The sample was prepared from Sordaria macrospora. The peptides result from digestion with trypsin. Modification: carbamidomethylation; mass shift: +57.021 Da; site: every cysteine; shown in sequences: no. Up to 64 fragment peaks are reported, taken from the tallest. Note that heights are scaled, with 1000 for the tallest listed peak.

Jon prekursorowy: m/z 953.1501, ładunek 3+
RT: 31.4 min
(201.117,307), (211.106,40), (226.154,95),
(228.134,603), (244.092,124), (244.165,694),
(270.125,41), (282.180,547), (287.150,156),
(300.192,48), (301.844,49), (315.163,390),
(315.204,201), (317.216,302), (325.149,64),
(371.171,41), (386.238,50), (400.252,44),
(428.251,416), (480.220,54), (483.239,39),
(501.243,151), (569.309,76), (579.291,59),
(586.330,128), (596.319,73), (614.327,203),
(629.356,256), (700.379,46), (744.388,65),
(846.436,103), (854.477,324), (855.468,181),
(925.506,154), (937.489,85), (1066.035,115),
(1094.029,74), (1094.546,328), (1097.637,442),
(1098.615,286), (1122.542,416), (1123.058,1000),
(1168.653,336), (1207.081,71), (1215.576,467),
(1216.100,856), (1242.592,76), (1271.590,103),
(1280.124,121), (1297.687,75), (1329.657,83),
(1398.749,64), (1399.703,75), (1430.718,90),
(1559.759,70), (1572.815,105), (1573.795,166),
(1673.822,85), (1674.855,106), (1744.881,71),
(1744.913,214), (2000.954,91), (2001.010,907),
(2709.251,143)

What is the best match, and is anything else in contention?
ISVQWGGEGAQATSSTEAPKKDTAAAAPK (99%)

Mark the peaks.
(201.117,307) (unknown), (211.106,40) (unknown), (226.154,95) (y2-H2O),
(228.134,603) (int(VQ)), (244.092,124) (int(GGE)), (244.165,694) (y2),
(270.125,41) (unknown), (282.180,547) (b3-H2O), (287.150,156) (unknown),
(300.192,48) (b3), (301.844,49) (unknown), (315.163,390) (int(SVQ)),
(315.204,201) (y3), (317.216,302) (unknown), (325.149,64) (unknown),
(371.171,41) (unknown), (386.238,50) (y4), (400.252,44) (a4),
(428.251,416) (b4), (480.220,54) (unknown), (483.239,39) (unknown),
(501.243,151) (int(SVQW)), (569.309,76) (unknown), (579.291,59) (unknown),
(586.330,128) (a5), (596.319,73) (b5-H2O), (614.327,203) (b5),
(629.356,256) (y7), (700.379,46) (unknown), (744.388,65) (y8),
(846.436,103) (unknown), (854.477,324) (y9-H2O), (855.468,181) (y9-NH3),
(925.506,154) (unknown), (937.489,85) (unknown), (1066.035,115) (unknown),
(1094.029,74) (y23++), (1094.546,328) (unknown), (1097.637,442) (y11),
(1098.615,286) (unknown), (1122.542,416) (y24++), (1123.058,1000) (unknown),
(1168.653,336) (y12), (1207.081,71) (y25-NH3++), (1215.576,467) (y25++),
(1216.100,856) (unknown), (1242.592,76) (unknown), (1271.590,103) (unknown),
(1280.124,121) (unknown), (1297.687,75) (y13), (1329.657,83) (unknown),
(1398.749,64) (y14), (1399.703,75) (unknown), (1430.718,90) (unknown),
(1559.759,70) (unknown), (1572.815,105) (y16), (1573.795,166) (unknown),
(1673.822,85) (unknown), (1674.855,106) (unknown), (1744.881,71) (unknown),
(1744.913,214) (y18), (2000.954,91) (unknown), (2001.010,907) (y21),
(2709.251,143) (unknown)